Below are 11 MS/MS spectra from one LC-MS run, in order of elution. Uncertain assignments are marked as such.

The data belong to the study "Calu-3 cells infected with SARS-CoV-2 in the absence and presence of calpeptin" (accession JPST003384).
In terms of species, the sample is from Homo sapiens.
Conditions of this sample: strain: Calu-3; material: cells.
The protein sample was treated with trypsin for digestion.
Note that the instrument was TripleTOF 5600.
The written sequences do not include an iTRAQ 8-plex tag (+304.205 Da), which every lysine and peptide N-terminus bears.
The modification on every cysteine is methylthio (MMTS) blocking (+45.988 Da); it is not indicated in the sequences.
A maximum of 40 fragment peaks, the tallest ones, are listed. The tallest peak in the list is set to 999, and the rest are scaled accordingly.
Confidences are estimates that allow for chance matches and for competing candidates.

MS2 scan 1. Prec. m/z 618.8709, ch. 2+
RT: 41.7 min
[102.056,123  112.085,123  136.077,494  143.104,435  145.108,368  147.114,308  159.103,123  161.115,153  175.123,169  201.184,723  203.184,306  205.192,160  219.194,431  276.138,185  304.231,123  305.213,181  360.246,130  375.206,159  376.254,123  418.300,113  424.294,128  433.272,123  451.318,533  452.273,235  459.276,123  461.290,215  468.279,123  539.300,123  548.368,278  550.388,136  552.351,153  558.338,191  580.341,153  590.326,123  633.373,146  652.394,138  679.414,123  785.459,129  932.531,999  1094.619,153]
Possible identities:
1. FQVVINGR (90%)
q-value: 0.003
Annotated peaks: 305.213 whole tag, 424.294 a1, 452.273 b1, 459.276 y4, 552.351 a2, 558.338 y5, 580.341 b2, 679.414 b3, 785.459 y7

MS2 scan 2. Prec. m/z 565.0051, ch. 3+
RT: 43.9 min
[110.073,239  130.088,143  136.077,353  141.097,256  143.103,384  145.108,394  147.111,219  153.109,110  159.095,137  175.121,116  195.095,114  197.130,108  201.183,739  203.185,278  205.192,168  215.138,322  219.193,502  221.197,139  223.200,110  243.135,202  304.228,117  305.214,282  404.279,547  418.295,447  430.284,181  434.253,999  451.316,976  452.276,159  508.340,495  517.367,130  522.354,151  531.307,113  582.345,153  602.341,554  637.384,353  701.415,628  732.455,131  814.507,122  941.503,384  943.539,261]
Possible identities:
1. EPAVLELEGK (99%)
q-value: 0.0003
Annotated peaks: 305.214 whole tag, 434.253 b1, 451.316 y1, 508.340 y2, 531.307 b2, 602.341 b3, 637.384 y3, 701.415 b4, 732.455 y4-H2O, 814.507 b5, 943.539 b6

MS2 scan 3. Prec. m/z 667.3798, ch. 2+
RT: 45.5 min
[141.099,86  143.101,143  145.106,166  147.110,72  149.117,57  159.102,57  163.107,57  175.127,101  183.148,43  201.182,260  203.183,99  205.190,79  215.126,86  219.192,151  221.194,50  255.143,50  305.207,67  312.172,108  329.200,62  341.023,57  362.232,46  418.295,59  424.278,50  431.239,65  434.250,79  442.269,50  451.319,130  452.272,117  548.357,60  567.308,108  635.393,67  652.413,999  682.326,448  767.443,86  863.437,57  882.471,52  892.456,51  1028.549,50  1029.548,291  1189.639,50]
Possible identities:
1. FDDPLLGPR (90%)
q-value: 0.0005
Annotated peaks: 255.143 y2-NH3, 312.172 y3-NH3, 424.278 a1, 442.269 y4, 567.308 b2, 635.393 y6-NH3, 652.413 y6, 682.326 b3, 767.443 y7, 882.471 y8, 892.456 b5

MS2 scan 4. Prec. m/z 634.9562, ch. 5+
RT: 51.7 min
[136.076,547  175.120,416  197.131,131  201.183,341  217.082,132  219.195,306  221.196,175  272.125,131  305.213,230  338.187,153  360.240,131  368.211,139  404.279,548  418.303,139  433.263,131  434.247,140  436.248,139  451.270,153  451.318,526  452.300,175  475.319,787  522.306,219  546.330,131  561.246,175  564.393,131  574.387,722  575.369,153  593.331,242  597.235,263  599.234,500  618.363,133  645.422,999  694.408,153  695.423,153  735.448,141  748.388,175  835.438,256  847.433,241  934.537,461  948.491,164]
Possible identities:
1. VAVAIPNRPPDAVLTDTTSLNQAALYR (90%)
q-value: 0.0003
Annotated peaks: 136.076 Y immonium, 175.120 y1, 217.082 TD internal, 305.213 whole tag, 338.187 y2, 404.279 b1, 434.247 y3-NH3, 451.270 y3, 475.319 b2, 522.306 y4, 574.387 b3, 593.331 y5, 645.422 b4, 835.438 y7

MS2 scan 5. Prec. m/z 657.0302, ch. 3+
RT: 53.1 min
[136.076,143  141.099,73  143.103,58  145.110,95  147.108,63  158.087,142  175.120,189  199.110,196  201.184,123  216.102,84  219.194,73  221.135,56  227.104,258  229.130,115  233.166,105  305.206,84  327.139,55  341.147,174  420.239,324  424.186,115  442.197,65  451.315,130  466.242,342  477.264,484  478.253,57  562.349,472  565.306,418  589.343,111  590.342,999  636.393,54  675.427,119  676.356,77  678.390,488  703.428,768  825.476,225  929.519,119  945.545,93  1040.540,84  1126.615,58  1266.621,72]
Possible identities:
1. DGLLPENTFIVGYAR (99%)
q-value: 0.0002
Annotated peaks: 136.076 Y immonium, 175.120 y1, 227.104 PE internal, 229.130 y2-NH3, 341.147 PEN internal, 420.239 b1, 466.242 y4, 477.264 b2, 562.349 a3, 565.306 y5, 590.342 b3, 678.390 y6, 703.428 b4, 825.476 y7, 929.519 b6, 1040.540 y9, 1126.615 b8-H2O

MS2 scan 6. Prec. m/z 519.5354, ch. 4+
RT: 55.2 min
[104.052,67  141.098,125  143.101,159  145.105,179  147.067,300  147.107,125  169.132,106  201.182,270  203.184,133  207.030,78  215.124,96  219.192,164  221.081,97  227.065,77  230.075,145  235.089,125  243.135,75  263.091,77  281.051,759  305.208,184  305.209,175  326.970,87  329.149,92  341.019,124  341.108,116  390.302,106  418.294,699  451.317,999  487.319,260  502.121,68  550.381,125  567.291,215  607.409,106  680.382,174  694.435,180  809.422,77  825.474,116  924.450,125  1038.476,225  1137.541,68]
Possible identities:
1. ICLEDNVLMSGVK (99%)
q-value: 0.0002
Annotated peaks: 104.052 M immonium, 230.075 DN internal, 305.209 whole tag, 390.302 a1, 418.294 b1, 451.317 y1, 550.381 y2, 567.291 b2, 607.409 y3, 680.382 b3, 694.435 y4, 809.422 b4, 825.474 y5, 924.450 b5, 1038.476 b6, 1137.541 b7

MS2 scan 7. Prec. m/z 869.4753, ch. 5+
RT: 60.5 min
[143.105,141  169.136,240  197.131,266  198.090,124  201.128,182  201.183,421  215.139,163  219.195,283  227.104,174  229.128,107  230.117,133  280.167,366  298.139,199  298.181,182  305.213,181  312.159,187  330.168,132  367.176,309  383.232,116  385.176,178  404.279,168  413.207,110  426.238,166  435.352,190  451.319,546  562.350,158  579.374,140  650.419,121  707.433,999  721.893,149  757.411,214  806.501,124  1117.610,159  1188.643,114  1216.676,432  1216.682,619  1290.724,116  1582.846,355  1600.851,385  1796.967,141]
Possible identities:
1. VVEREEAVPEASPVTQAGASVITVETVIQENVGAQK (90%)
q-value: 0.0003
Annotated peaks: 215.139 IT internal, 227.104 PE internal, 298.139 PEA internal, 305.213 whole tag, 330.168 TVE internal, 404.279 b1, 451.319 y1, 562.350 y2-NH3, 579.374 y2, 650.419 y3, 707.433 y4, 721.893 b10++, 757.411 b11++, 806.501 y5, 1117.610 b7, 1216.682 b8, 1290.724 y9, 1582.846 b12-H2O, 1600.851 b12, 1796.967 b14

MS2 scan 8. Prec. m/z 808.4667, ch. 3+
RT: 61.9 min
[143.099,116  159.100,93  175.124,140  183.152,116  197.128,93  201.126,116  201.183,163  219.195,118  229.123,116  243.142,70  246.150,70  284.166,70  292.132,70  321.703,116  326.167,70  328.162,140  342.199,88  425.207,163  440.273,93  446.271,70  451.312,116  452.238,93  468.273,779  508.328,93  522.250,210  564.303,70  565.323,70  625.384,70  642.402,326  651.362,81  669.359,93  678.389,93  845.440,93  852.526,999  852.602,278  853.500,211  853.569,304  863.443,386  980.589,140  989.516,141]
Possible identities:
1. YPPPTELLDLQPLPVSALR (90%)
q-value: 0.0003
Annotated peaks: 197.128 PV internal, 321.703 y6++, 342.199 LLD internal, 440.273 a1, 446.271 y4, 468.273 b1, 565.323 b2, 642.402 y6, 852.526 y8, 980.589 y9, 989.516 b6

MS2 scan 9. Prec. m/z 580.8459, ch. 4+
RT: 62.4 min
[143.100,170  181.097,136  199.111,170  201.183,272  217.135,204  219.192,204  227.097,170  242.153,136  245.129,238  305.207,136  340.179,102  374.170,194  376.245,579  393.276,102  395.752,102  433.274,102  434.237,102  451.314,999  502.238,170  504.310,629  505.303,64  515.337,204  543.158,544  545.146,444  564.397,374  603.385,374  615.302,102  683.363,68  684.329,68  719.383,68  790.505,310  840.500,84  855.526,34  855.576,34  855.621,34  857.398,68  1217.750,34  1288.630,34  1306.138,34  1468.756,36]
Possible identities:
1. AQVPFEQILSLPELK (90%)
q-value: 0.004
Annotated peaks: 217.135 PF-CO internal, 245.129 PF internal, 374.170 PFE internal, 376.245 b1, 395.752 y4++, 451.314 y1, 504.310 b2, 564.397 y2, 603.385 b3, 790.505 y4

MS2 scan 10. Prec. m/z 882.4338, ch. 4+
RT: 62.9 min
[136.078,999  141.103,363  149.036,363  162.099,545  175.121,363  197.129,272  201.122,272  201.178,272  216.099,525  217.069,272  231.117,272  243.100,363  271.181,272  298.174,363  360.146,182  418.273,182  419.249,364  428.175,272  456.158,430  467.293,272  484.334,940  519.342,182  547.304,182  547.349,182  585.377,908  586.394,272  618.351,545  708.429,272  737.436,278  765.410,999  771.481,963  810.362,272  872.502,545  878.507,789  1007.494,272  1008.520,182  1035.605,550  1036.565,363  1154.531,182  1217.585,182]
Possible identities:
1. NQAFIEM[+15.9949]NTEEAANTMVNYYTSVTPVLR (50%)
2. NQAFIEMNTEEAANTM[+15.9949]VNYYTSVTPVLR (40%)
The fragments leave the site open.
Annotated peaks for the first candidate: 136.078 Y immonium, 175.121 y1, 197.129 PV internal, 201.122 VT internal, 216.099 NT internal, 231.117 MV internal, 271.181 y2-NH3, 298.174 VTP internal, 419.249 b1, 467.293 y4-NH3, 547.304 b2, 585.377 y5, 618.351 b3, 765.410 b4, 771.481 y7, 878.507 b5

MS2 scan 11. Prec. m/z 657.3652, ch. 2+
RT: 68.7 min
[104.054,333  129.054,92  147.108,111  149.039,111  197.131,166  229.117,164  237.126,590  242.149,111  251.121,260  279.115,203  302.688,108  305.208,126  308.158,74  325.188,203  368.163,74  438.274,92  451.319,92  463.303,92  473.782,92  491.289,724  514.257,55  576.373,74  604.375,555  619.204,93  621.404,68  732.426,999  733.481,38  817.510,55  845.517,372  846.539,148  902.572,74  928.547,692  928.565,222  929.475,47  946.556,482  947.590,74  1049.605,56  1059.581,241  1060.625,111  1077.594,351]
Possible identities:
1. WLQLTMFA (99%)
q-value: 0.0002
Annotated peaks: 104.054 M immonium, 237.126 y2, 242.149 LQ internal, 251.121 MF-CO internal, 279.115 MF internal, 368.163 y3, 463.303 a1, 491.289 b1, 576.373 a2, 604.375 b2, 732.426 b3, 845.517 b4, 928.547 b5-H2O, 946.556 b5, 1049.605 a6, 1059.581 b6-H2O, 1077.594 b6